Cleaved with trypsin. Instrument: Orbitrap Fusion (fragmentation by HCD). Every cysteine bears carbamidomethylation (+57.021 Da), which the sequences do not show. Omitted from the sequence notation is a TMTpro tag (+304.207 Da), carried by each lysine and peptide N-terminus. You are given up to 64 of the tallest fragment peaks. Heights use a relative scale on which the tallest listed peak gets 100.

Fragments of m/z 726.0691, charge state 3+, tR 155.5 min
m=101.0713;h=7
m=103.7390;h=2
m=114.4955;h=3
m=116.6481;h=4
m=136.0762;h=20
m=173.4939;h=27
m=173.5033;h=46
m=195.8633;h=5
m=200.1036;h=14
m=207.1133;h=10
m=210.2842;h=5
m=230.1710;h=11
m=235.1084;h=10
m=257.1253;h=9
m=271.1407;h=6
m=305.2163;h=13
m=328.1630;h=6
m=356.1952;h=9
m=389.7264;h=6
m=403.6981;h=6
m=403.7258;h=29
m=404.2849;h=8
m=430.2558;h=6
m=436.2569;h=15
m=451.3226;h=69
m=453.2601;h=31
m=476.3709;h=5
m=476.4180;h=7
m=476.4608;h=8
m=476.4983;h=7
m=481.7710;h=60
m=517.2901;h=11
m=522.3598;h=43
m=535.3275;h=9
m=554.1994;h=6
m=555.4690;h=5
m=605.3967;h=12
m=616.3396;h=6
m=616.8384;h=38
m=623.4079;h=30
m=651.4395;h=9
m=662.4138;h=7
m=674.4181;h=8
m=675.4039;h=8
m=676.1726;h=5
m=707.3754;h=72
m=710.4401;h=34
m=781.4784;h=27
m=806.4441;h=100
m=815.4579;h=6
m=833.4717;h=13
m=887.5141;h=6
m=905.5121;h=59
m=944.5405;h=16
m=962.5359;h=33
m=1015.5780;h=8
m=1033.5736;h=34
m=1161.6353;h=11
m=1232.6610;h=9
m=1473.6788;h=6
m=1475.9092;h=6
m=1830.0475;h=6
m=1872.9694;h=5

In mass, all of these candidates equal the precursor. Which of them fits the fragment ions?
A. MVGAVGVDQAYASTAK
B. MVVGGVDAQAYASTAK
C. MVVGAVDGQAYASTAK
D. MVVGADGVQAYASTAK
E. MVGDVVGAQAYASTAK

E
The b and y ions that match come to 12 for A, 13 for B, 12 for C, 12 for D and 16 for E.

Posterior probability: 99%
Labelled peaks:
Q immonium 101.0713
Y immonium 136.0762
int(AQ) 200.1036
int(AY-CO) 207.1133
int(AY) 235.1084
int(GAQ) 257.1253
int(AQA) 271.1407
intact tag 305.2163
int(GAQA) 328.1630
int(VGAQ) 356.1952
b1 436.2569
y1 451.3226
y2 522.3598
b2 535.3275
y3-H2O 605.3967
y3 623.4079
b4 707.3754
y4 710.4401
y5 781.4784
b5 806.4441
b6 905.5121
y6 944.5405
b7 962.5359
y7 1015.5780
b8 1033.5736
b9 1161.6353
b10 1232.6610